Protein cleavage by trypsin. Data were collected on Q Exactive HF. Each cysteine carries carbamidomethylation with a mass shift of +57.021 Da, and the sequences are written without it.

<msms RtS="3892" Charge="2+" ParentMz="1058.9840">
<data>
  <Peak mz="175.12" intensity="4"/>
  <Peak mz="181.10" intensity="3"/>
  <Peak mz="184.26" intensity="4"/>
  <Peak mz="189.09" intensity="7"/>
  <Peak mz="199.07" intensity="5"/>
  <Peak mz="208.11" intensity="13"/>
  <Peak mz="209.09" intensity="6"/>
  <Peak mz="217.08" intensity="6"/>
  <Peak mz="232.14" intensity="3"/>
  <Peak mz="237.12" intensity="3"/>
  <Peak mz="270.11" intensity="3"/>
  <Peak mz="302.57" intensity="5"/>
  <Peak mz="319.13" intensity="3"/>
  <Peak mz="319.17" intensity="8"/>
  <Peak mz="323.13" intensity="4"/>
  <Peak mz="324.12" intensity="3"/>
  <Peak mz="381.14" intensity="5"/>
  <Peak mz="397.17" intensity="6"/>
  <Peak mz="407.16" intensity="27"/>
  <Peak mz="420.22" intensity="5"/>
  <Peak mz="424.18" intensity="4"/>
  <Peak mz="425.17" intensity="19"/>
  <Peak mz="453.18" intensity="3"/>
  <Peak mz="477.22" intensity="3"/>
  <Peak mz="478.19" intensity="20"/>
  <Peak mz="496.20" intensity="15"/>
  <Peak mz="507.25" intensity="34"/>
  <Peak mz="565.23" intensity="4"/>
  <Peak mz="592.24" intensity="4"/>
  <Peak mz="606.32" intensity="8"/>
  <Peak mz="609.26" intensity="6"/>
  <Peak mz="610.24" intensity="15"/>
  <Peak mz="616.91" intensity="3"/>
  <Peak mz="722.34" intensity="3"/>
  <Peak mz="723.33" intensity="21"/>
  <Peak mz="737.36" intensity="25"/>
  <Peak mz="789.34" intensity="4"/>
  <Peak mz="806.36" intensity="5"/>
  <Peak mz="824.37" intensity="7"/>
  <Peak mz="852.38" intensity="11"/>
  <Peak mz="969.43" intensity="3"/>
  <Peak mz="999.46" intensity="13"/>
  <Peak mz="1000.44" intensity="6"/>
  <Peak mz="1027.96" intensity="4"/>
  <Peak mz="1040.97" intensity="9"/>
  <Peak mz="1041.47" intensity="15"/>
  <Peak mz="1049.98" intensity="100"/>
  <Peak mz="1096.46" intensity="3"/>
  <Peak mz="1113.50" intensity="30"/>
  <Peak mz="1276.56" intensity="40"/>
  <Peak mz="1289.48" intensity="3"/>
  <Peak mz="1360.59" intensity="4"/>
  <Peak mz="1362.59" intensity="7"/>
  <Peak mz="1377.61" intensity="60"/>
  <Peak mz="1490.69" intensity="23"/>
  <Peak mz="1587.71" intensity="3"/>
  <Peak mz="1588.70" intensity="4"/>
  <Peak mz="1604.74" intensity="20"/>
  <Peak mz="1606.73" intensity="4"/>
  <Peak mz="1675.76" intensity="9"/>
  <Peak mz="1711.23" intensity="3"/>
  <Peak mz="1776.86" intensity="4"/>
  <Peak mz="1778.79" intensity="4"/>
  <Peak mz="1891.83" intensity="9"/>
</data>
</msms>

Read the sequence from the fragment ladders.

The precursor appears at m/z 1058.9840 with charge 2+; its neutral mass is 2115.953 Da.

We read the y series from the C-terminus, starting from water plus a proton (19.018):
y1 175.12: +156.10 = R
y2 232.14: +57.02 = G
y3 319.17: +87.03 = S
y4 420.22: +101.05 = T
y5 507.25: +87.03 = S
y6 606.32: +99.07 = V
y7 737.36: +131.04 = M
y8 852.38: +115.02 = D
y9 999.46: +147.08 = F
y10 1113.50: +114.04 = N
y11 1276.56: +163.06 = Y
y12 1377.61: +101.05 = T
y13 1490.69: +113.08 = L/I
y14 1604.74: +114.05 = N
y15 1675.76: +71.02 = A
y17 1891.83: +216.07 = a gap consistent with D + T, or E + S
MH+ - last y ion: 225.13 = a gap consistent with K + P, or P + Q

Sequence with mass gaps: (225.13 Da)(216.07 Da)ANLTYNFDMVSTSGR. L stands for leucine or isoleucine, which have the same mass.

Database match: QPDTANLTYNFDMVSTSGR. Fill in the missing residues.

The gap of 225.13 is QP, calculated 225.111.
The gap of 216.07 is DT, calculated 216.075.
Whole peptide: calculated 2115.953 Da, measured 2115.953.

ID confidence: confident
Assigned peaks: y1 = 175.12; internal ST = 189.09; internal DT-H2O = 199.07; b2-H2O = 208.11; b2-NH3 = 209.09; internal DT = 217.08; y2 = 232.14; y3 = 319.17; b3-H2O = 323.13; b3-NH3 = 324.12; y4 = 420.22; b4-H2O = 424.18; b4-NH3 = 425.17; b5-NH3 = 496.20; y5 = 507.25; y6 = 606.32; b6-H2O = 609.26; b6-NH3 = 610.24; b7-H2O = 722.34; b7-NH3 = 723.33; y7 = 737.36; b8-NH3 = 824.37; y8 = 852.38; y9 = 999.46; precursor-H2O^2+ = 1049.98; y10-NH3 = 1096.46; y10 = 1113.50; y11 = 1276.56; y12-NH3 = 1360.59; b12-H2O = 1362.59; y12 = 1377.61; y13 = 1490.69; y14-NH3 = 1587.71; y14-NH3 isotope = 1588.70; y14 = 1604.74; y15 = 1675.76; y17 = 1891.83